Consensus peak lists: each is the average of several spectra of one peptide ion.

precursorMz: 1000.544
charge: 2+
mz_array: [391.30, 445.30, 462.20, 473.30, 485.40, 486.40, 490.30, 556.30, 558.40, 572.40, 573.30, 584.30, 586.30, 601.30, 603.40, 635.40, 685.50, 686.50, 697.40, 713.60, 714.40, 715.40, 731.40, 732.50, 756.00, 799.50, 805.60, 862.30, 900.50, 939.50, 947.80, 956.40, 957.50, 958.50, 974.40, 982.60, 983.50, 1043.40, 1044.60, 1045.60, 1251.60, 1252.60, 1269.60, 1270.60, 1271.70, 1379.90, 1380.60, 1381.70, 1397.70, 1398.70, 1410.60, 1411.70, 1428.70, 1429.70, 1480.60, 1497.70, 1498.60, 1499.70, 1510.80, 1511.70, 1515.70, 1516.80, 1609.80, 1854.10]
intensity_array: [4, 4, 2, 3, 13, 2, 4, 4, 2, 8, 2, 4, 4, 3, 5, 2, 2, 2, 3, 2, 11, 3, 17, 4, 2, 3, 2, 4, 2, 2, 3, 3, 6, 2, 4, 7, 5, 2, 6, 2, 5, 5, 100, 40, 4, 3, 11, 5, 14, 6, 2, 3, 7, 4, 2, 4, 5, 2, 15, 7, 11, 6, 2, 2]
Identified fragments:
  485.40 y(4)
  572.40 y(5)
  685.50 y(6)
  799.50 y(7)
  900.50 y(8)
  957.50 y(9)
  1044.60 y(10)
  1269.60 y(12)
  635.40 y(12)++
  1397.70 y(13)
  1510.80 y(14)
  805.60 y(15)++
  391.30 b(3)
  490.30 b(4)
  603.40 b(5)
  731.40 b(6)
  956.40 b(8)
  1043.40 b(9)
  1428.70 b(13)
  1515.70 b(14)
  1854.10 b(17)
  1251.60 y(12)-H2O
  1252.60 y(12)-NH3
  1380.60 y(13)-NH3
  473.30 b(4)-NH3
  586.30 b(5)-NH3
  714.40 b(6)-NH3
  1410.60 b(13)-H2O
  1411.70 b(13)-NH3
  1497.70 b(14)-H2O
  1498.60 b(14)-NH3
  486.40 y(4) isotope
  573.30 y(5) isotope
  715.40 b(6)-NH3 isotope
  732.50 b(6) isotope
  958.50 y(9) isotope
  1045.60 y(10) isotope
  1270.60 y(12) isotope
  1381.70 y(13)-NH3 isotope
  1398.70 y(13) isotope
  1429.70 b(13) isotope
  1499.70 b(14)-NH3 isotope
  1511.70 y(14) isotope
  1516.80 b(14) isotope
Possible identities: {"YNLVLQPQSGTNLSPLQK": "99%"}
Modified residues: none; Formula: C89H146N24O28; Calculated monoisotopic mass: 1999.0738 Da; Bonds covered: 12 of 17; From protein: Probable ADP-ribosylation factor-binding protein C25H2.16c (SPBC25H2.16c, P87157); Position in protein: 472-489; Species: Schizosaccharomyces pombe

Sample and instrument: Sample organism: Schizosaccharomyces pombe. Precursor fragmentation: CID. Fragment m/z values are accurate only to about 0.5.